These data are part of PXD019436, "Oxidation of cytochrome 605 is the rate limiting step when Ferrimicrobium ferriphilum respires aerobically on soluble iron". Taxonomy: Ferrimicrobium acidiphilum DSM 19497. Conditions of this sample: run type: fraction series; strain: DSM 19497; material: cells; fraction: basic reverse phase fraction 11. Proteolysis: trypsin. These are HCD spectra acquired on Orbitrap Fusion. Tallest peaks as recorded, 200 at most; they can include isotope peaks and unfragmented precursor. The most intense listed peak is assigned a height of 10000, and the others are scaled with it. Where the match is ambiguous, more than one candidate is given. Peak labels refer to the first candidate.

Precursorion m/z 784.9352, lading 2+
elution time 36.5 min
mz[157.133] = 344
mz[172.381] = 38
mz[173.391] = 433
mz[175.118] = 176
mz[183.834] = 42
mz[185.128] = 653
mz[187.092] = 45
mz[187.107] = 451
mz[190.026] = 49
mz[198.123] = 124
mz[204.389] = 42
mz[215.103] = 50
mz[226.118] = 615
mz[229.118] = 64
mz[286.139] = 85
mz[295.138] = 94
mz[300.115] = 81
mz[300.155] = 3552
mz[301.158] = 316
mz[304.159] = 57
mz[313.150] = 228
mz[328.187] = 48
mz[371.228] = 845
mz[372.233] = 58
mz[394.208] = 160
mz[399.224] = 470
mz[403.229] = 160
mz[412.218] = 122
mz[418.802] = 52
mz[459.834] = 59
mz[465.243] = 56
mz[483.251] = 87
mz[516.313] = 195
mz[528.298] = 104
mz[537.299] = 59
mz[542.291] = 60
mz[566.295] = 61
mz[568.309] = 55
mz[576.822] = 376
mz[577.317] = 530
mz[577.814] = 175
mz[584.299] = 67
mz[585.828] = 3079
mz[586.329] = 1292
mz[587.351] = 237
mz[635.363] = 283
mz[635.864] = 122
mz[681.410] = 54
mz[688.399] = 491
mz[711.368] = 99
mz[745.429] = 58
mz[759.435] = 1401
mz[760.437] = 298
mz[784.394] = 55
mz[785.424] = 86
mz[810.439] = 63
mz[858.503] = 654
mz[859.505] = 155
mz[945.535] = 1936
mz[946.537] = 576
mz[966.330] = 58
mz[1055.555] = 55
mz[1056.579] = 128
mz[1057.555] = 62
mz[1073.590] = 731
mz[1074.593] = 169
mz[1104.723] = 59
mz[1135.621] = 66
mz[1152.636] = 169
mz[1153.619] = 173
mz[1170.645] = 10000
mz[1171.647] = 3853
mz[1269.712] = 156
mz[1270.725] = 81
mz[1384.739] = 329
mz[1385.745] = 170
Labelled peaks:
  157.133 a_2
  175.118 y_1
  185.128 b_2
  187.107 internal SV
  198.123 internal PQ-CO
  215.103 internal DV
  226.118 internal PQ
  229.118 internal LD
  295.138 internal PQS-H2O
  300.155 b_3
  301.158 b_3 iso1
  304.159 y_2
  313.150 internal PQS
  328.187 internal LDV
  371.228 a_4
  372.233 a_4 iso1
  399.224 b_4
  403.229 y_3
  412.218 internal VPQS
  483.251 internal PQSVA
  516.313 y_4
  528.298 y_10-H2O++
  537.299 y_10++
  576.822 y_11-H2O++
  577.317 y_11-NH3++
  577.814 y_11-NH3++ iso1
  584.299 internal PQSVAT
  585.828 y_11++
  586.329 y_11++ iso1
  587.351 y_5
  635.363 y_12++
  635.864 y_12++ iso1
  688.399 y_6
  711.368 b_7
  759.435 y_7
  760.437 y_7 iso1
  810.439 b_8
  858.503 y_8
  859.505 y_8 iso1
  945.535 y_9
  946.537 y_9 iso1
  1073.590 y_10
  1074.593 y_10 iso1
  1152.636 y_11-H2O
  1153.619 y_11-NH3
  1170.645 y_11
  1171.647 y_11 iso1
  1269.712 y_12
  1270.725 y_12 iso1
  1384.739 y_13
  1385.745 y_13 iso1
Matches:
1) ALDVPQSVATALVER (confidence 99%)
Mods: none
Formula: C68H117N19O23
Mass error: -0.7 ppm
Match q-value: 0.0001
From protein: Exodeoxyribonuclease 7 large subunit (xseA, A0A0D8FT59)
Protein positions: 263-277
Organism: Ferrimicrobium acidiphilum